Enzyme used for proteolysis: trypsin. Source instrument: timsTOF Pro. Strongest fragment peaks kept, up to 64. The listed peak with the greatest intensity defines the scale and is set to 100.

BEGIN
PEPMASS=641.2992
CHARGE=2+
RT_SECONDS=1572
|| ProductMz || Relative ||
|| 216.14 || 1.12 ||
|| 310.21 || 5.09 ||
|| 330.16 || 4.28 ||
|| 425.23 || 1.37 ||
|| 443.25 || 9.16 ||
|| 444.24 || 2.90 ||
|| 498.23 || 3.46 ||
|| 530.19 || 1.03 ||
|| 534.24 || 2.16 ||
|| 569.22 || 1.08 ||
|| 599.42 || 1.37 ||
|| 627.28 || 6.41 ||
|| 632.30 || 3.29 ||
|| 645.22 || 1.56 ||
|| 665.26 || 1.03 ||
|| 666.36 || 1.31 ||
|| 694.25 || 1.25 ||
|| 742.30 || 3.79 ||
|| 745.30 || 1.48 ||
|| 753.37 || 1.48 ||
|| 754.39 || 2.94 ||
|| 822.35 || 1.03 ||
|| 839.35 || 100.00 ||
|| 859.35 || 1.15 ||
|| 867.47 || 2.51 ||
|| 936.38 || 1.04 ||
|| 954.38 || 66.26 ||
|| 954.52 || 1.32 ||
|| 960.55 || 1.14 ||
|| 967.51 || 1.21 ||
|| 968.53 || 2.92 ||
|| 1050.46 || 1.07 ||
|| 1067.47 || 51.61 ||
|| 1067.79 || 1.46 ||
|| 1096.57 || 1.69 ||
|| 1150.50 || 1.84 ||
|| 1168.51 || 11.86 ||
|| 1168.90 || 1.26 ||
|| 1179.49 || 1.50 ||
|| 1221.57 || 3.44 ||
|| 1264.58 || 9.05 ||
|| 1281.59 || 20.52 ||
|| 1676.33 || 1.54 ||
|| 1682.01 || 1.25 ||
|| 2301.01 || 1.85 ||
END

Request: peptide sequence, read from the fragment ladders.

Precursor: m/z 641.2992; charge: 2+; neutral mass: 1280.584 Da.

For the y series, read from the C-terminus and start from water plus a proton (19.018):
y 498.23: +479.21 = a gap, left open
y 627.28: +129.05 = E
y 742.30: +115.02 = D
y 839.35: +97.05 = P
y 954.38: +115.03 = D
y 1067.47: +113.09 = L/I
y 1168.51: +101.04 = T
Beyond the last y ion, up to the whole peptide (MH+): 113.08 = L/I

These singly charged ions give only part of the sequence: LTLDPDE[gap 479.21]. Leu and Ile weigh the same, so both are written L.

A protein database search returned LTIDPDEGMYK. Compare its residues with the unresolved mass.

The gap of 479.21 is GMYK, calculated 479.220.
Whole peptide: calculated 1280.596 Da, measured 1280.584.

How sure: 0.99
Fragment ions: y4 = 498.23; y5 = 627.28; y6 = 742.30; y7 = 839.35; y8 = 954.38; y9 = 1067.47; y9^2 = 534.24; y10 = 1168.51; b4 = 443.25; y8-18 = 936.38; y10-18 = 1150.50; b3-18 = 310.21; b4-18 = 425.23; precursor-18^2 = 632.30; precursor = 1281.59; int PDEGM = 530.19